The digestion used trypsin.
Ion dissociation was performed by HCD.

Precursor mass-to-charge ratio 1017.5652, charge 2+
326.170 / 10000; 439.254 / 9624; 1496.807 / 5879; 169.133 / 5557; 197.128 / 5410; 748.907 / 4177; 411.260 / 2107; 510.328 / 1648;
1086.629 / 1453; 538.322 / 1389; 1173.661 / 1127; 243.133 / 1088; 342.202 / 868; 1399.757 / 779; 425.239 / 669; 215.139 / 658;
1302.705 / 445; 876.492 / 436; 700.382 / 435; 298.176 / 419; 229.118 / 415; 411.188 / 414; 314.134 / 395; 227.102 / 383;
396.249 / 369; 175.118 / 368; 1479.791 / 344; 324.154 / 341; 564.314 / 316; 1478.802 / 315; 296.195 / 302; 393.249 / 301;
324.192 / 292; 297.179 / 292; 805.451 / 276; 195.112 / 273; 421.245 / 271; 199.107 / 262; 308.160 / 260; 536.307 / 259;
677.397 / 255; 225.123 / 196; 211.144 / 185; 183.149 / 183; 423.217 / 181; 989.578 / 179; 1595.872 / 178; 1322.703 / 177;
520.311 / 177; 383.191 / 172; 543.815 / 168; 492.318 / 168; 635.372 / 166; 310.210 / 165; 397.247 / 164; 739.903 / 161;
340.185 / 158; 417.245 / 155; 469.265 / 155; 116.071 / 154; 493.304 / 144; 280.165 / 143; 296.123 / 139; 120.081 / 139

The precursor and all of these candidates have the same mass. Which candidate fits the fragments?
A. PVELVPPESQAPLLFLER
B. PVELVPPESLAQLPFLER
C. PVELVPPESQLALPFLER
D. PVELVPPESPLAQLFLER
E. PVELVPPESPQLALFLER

Chosen: D (PVELVPPESPLAQLFLER).

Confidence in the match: 0.99
Ion assignments:
- b3, 326.170
- b4, 439.254
- y13, 1496.807
- a2, 169.133
- b2, 197.128
- y13^2+, 748.907
- a4, 411.260
- a5, 510.328
- y9, 1086.629
- b5, 538.322
- y10, 1173.661
- int(EL), 243.133
- int(VEL), 342.202
- y12, 1399.757
- int(EL-CO), 215.139
- y11, 1302.705
- y7, 876.492
- y12^2+, 700.382
- a3, 298.176
- int(VE), 229.118
- int(PPES), 411.188
- int(PES), 314.134
- int(PE), 227.102
- y1, 175.118
- y13-NH3, 1479.791
- int(PPE), 324.154
- y4, 564.314
- y13-H2O, 1478.802
- int(VEL-H2O), 324.192
- y6, 805.451
- int(PP), 195.112
- b4-H2O, 421.245
- int(PE-CO), 199.107
- b3-H2O, 308.160
- y5, 677.397
- int(EL-H2O), 225.123
- int(PL), 211.144
- int(PL-CO), 183.149
- y8, 989.578
- y14, 1595.872
- b5-H2O, 520.311
- y9^2+, 543.815
- b6, 635.372
- int(LVP), 310.210
- y13-H2O^2+, 739.903
- y3, 417.245
- int(PES-H2O), 296.123
- imm F, 120.081